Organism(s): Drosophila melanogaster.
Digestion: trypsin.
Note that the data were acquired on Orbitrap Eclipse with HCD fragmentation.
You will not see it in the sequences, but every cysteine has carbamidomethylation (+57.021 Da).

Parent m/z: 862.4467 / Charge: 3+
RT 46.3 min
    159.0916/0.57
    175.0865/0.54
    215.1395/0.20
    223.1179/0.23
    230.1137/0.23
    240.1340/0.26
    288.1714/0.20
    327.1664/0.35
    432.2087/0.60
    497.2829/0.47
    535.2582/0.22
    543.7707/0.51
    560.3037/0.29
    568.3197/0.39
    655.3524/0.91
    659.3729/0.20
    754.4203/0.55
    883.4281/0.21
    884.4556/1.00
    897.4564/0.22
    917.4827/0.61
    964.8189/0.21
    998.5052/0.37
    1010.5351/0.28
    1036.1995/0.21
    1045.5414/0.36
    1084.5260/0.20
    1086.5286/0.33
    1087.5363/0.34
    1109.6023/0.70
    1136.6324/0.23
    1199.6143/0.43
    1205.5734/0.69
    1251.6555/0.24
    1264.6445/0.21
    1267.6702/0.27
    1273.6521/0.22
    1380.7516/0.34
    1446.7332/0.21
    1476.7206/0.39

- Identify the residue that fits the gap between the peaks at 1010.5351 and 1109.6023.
  That is a gap of 99.0672, so it matches valine (V) (residue mass 99.0684).

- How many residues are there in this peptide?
  A total of 23 residues.

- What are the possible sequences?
  VNDRAQVNLVGTICQYVSAPQPR
Conf.: very strong

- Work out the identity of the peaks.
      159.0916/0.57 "?"
    175.0865/0.54 "?"
    215.1395/0.20 "internal-TI"
    223.1179/0.23 "?"
    230.1137/0.23 "?"
    240.1340/0.26 "?"
    288.1714/0.20 "?"
    327.1664/0.35 "?"
    432.2087/0.60 "?"
    497.2829/0.47 "y4"
    535.2582/0.22 "?"
    543.7707/0.51 "?"
    560.3037/0.29 "?"
    568.3197/0.39 "y5"
    655.3524/0.91 "y6"
    659.3729/0.20 "?"
    754.4203/0.55 "y7"
    883.4281/0.21 "?"
    884.4556/1.00 "?"
    897.4564/0.22 "b8"
    917.4827/0.61 "y8"
    964.8189/0.21 "?"
    998.5052/0.37 "?"
    1010.5351/0.28 "b9"
    1036.1995/0.21 "?"
    1045.5414/0.36 "y9"
    1084.5260/0.20 "?"
    1086.5286/0.33 "?"
    1087.5363/0.34 "?"
    1109.6023/0.70 "b10"
    1136.6324/0.23 "?"
    1199.6143/0.43 "?"
    1205.5734/0.69 "y10"
    1251.6555/0.24 "?"
    1264.6445/0.21 "?"
    1267.6702/0.27 "b12"
    1273.6521/0.22 "?"
    1380.7516/0.34 "b13"
    1446.7332/0.21 "?"
    1476.7206/0.39 "y13"

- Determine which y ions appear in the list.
  y4, y5, y6, y7, y8, y9, y10 and y13.